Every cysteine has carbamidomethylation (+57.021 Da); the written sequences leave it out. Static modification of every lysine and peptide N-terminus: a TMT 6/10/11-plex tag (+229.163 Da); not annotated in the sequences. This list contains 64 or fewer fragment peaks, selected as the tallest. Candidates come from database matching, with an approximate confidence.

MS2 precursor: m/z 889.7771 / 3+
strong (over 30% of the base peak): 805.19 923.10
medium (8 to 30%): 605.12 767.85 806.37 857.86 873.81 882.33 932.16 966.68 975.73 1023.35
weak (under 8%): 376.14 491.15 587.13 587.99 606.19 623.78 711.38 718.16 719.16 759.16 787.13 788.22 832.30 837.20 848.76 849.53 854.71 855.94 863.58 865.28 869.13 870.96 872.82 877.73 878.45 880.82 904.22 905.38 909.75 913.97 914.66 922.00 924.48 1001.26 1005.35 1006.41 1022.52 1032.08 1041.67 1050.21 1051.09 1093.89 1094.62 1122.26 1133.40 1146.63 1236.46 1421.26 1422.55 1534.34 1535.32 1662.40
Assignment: YSYEYDADGQLQTVSINDK, probability 99%
PTMs: only the fixed ones; Calculated mass: 2666.3117 Da; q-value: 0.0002; From protein: Teneurin-4 (Tenm4, Q3UHK6); Location: 2194-2212; Observed mass: 2666.309 Da
Assignments: 923.10 = b14-H2O++, 805.19 = y5, 857.86 = y14-H2O++, 605.12 = y3, 1023.35 = b16-H2O++ or b16-NH3++, 806.37 = y5 isotope, 932.16 = b14++, 873.81 = b13-H2O++ or b13-NH3++, 767.85 = b11++, 975.73 = b15++, 966.68 = b15-H2O++ or b15-NH3++, 882.33 = b13++, 606.19 = y3 isotope, 718.16 = y4, 904.22 = y6, 376.14 = y1, 1005.35 = y7, 711.38 = b10++, 491.15 = y2, 1133.40 = y8, 1006.41 = y7 isotope, 1146.63 = b18++, 1050.21 = b6, 905.38 = y6 isotope, 719.16 = y4 isotope, 1051.09 = b6 isotope

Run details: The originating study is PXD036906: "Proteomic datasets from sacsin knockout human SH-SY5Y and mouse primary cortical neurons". The sample is from Mus musculus. Proteolysis: trypsin. Method used for fragmentation: CID. Low-resolution MS/MS; allow 0.5 m/z on fragment masses.